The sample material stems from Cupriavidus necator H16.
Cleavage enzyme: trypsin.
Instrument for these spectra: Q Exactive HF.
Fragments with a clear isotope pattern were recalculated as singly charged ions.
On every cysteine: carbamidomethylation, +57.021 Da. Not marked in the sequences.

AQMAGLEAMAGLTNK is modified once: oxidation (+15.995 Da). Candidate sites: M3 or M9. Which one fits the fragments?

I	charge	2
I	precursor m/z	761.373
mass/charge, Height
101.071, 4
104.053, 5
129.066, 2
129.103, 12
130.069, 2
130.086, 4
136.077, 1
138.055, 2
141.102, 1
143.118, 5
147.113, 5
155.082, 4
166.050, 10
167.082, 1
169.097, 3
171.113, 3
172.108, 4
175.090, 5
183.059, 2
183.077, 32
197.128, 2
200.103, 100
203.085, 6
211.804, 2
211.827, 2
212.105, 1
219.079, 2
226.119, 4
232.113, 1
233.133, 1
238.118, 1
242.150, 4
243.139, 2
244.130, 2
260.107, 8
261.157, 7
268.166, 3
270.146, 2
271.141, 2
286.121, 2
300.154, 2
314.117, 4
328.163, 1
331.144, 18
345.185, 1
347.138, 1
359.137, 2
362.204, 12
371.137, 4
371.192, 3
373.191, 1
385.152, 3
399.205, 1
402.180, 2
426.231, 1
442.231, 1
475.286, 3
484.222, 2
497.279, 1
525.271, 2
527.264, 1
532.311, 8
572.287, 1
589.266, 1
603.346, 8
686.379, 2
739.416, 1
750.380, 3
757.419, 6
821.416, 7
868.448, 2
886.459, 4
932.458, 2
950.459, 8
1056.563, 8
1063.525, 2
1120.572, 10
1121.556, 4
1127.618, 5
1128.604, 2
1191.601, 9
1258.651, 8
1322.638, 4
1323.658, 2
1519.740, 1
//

Modification site M9, peptide AQMAGLEAM[Oxidation]AGLTNK. When tested against b3 at 331.144, y11 at 1120.572 and y12 at 1191.601, the placement at M9 holds and the placement at M3 does not.

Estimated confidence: 99%
Peak assignments: imm(Q) = 101.07, imm(M) = 104.05, AG internal = 129.07, y1-H2O = 129.10, y1-NH3 = 130.09, GL-CO internal = 143.12, y1 = 147.11, GL internal = 171.11, a2 = 172.11, MA-CO internal = 175.09, b2-NH3 = 183.08, b2 = 200.10, MA internal = 203.09, AM[Oxidation] internal = 219.08, QM-CO internal = 232.11, AGL internal = 242.15, y2-NH3 = 244.13, QM internal = 260.11, y2 = 261.16, GLE internal = 300.15, b3-NH3 = 314.12, b3 = 331.14, AM[Oxidation]AG internal = 347.14, y3 = 362.20, AGLE internal = 371.19, MAGL internal = 373.19, b4-NH3 = 385.15, b4 = 402.18, y4 = 475.29, y5 = 532.31, b6 = 572.29, y6 = 603.35, y7-CH4SO = 686.38, y7 = 750.38, y8-CH4SO = 757.42, y8 = 821.42, y9-CH4SO = 886.46, y9-H2O = 932.46, y9 = 950.46, y11-CH4SO = 1056.56, y11 = 1120.57, y12 = 1191.60, y13-CH4SO = 1258.65, y13 = 1322.64